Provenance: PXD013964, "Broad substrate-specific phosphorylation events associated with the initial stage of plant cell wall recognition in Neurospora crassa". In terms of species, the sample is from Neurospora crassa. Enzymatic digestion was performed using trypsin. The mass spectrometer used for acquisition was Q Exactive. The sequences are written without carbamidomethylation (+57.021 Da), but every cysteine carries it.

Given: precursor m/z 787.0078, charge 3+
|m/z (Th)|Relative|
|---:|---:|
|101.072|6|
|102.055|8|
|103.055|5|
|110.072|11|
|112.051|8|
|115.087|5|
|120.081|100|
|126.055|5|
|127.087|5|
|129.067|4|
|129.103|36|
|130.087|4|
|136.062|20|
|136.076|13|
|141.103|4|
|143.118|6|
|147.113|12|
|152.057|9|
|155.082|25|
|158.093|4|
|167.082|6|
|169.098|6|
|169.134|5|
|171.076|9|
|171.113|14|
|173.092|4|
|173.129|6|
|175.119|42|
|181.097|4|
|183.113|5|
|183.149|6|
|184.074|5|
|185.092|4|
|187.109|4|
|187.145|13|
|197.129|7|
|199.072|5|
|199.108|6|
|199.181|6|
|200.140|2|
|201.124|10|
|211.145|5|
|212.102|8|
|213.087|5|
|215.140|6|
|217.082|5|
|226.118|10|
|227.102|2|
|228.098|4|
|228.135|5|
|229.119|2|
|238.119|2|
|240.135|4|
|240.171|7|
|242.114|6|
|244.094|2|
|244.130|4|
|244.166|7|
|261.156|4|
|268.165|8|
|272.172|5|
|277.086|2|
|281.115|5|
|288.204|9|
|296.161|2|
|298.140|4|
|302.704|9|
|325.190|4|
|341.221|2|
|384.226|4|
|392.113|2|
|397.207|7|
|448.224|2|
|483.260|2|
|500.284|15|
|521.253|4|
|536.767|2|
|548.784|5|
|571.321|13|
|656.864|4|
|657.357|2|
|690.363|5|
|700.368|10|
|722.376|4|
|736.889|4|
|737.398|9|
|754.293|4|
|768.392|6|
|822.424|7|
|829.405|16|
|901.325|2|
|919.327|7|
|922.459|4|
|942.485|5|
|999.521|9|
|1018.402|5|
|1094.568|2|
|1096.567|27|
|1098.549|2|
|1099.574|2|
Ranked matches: {"TIS[Phospho]EDDEM[Oxidation]VFPGIEEAPLDR": "90%", "T[Phospho]ISEDDEM[Oxidation]VFPGIEEAPLDR": "10%"}
Too few site-determining ions to place the modification firmly.
Molecular formula: C97H152N23O41PS
Calculated monoisotopic mass: 2357.9974 Da
Share of listed intensity explained: 40%
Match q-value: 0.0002
Protein: Orotidine 5'-phosphate decarboxylase (pyr-4, P05035)
Residues: 231-250
Organism: Neurospora crassa
Order not fixed by the main ion series: T1-I2, S3-F10, P17-D19
Fragment ions (first sequence): 120.08 imm F, 175.12 y1, 1096.57 y10, 829.41 y7, 500.28 y4, 187.15 a2, 571.32 y5, 700.37 y6, 999.52 y9, 268.17 internal-PGI, 102.06 imm E, 197.13 b2-H2O, 397.21 internal-PGIE, 919.33 b8-H3PO4, 215.14 b2, 942.49 y8, 548.78 y10^2, 1018.40 b9-H3PO4, 158.09 y1-NH3, 298.14 internal-EAP, 392.11 internal-DEM[Oxidation], 483.26 y4-NH3